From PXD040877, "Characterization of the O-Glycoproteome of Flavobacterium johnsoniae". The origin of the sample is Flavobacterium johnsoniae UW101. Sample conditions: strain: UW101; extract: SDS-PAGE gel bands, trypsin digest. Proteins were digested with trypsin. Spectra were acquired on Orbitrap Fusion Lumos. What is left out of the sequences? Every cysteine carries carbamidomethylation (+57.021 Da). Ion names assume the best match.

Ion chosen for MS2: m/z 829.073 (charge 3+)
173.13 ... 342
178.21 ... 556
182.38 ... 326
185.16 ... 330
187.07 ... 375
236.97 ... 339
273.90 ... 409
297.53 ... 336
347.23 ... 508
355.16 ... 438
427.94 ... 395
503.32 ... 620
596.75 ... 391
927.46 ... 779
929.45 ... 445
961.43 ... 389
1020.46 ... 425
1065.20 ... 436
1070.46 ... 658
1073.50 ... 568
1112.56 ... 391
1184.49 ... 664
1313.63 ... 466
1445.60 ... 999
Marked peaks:
347.23: y(3)
503.32: y(5)
927.46: y(8)
929.45: b(9)
1020.46: b(20)++
1073.50: b(11)
1313.63: y(12)
Peptide call: VDDTKADALGSVGESLNYM[Oxidation]GVSLK
Confidence in the match: 0.90
Competing matches: none close
Mods: oxidation on M19
Calculated mass: 2484.2054 Da
Matched intensity: 33%
Protein match: histidine kinase (Fjoh_3354, A5FEK4)
Protein positions: 245-268
Protein's organism: Flavobacterium johnsoniae
Observed mass: 2484.197 Da
Residues whose order the peaks leave open: V1-L9, G10-S11, G13-L16, N17-M19, S22-K24